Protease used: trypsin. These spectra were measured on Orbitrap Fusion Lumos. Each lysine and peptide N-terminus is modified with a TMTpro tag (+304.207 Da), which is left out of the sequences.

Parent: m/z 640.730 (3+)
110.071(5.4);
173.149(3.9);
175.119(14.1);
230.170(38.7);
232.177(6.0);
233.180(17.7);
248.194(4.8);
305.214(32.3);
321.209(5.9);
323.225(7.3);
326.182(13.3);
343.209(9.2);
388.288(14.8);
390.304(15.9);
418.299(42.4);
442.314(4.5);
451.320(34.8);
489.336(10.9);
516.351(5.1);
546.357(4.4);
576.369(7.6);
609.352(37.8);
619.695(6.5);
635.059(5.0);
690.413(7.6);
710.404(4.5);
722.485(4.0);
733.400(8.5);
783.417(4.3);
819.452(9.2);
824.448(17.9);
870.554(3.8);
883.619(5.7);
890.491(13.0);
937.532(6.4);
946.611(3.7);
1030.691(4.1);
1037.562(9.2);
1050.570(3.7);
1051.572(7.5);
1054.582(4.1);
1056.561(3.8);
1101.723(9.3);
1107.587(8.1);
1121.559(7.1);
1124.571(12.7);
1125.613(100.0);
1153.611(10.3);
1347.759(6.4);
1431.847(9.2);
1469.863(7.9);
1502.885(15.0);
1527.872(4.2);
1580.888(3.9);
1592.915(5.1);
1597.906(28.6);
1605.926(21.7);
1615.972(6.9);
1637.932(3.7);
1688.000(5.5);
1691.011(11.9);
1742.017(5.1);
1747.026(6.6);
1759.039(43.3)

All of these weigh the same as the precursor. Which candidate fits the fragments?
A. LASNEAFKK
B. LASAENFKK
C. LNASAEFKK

Which one? A, LASNEAFKK.

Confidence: near certain, 99%
What each peak is: cleaved tag at 305.214 | a1 at 390.304 | b1 at 418.299 | y2++ at 442.314 | y1 at 451.320 | b2 at 489.336 | b3 at 576.369 | precursor-NH3+++ at 635.059 | b4 at 690.413 | b5 at 819.452 | y2 at 883.619 | b6 at 890.491 | y3 at 1030.691 | b7 at 1037.562 | y4 at 1101.723 | y7 at 1431.847 | b8 at 1469.863 | y8 at 1502.885